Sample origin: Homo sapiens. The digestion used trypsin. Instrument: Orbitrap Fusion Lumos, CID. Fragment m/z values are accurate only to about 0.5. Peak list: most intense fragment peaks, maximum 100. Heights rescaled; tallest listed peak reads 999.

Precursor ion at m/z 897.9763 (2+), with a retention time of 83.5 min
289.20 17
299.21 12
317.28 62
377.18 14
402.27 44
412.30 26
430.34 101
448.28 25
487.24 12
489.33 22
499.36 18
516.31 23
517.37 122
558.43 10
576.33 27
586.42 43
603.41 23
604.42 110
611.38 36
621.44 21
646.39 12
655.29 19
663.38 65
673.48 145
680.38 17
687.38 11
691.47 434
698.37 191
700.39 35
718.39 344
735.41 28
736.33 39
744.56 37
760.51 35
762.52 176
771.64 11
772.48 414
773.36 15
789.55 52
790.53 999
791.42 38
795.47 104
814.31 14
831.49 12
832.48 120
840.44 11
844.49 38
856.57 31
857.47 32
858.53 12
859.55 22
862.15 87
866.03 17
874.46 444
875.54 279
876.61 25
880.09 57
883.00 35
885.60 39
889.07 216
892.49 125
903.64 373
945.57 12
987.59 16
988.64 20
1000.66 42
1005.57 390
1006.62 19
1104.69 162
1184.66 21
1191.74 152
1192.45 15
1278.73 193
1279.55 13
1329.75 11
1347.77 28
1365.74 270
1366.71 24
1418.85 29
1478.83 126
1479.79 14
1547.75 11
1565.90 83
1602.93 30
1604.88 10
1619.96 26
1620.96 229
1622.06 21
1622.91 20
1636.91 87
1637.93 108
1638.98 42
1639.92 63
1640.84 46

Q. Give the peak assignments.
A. 448.28 y4; 611.38 y5; 698.37 y6; 795.47 y7; 892.49 y8; 1005.57 y9; 1104.69 y10; 1191.74 y11; 1278.73 y12; 1365.74 y13; 1478.83 y14; 317.28 b1; 430.34 b2; 517.37 b3; 604.42 b4; 691.47 b5; 790.53 b6; 903.64 b7; 1000.66 b8; 1184.66 b10; 1418.85 b12; 1620.96 b14; 874.46 y8-H2O; 987.59 y9-H2O; 988.64 y9-NH3; 412.30 b2-H2O; 499.36 b3-H2O; 586.42 b4-H2O; 673.48 b5-H2O; 772.48 b6-H2O; 885.60 b7-H2O; 1602.93 b14-H2O; 402.27 a2; 489.33 a3; 663.38 a5; 762.52 a6; 889.07 parent-H2O²⁺; 773.36 b6-H2O 13C; 791.42 b6 13C; 875.54 y8-H2O 13C; 1006.62 y9 13C; 1279.55 y12 13C; 1366.71 y13 13C; 1479.79 y14 13C; 1622.06 b14 13C

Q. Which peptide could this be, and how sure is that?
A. [TMT6plex]-SLSSSVLPPSYASDR
Estimated confidence: confident

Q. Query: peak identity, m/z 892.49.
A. The m/z 892.49 peak is y8, meaning the last 8 residues (PPSYASDR), charge 1+.

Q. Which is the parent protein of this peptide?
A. RNA demethylase ALKBH5 (ALKBH5, Q6P6C2), residues 296 to 310.

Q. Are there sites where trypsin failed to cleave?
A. No.

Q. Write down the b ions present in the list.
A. b1, b2, b3, b4, b5, b6, b7, b8, b10, b12 and b14.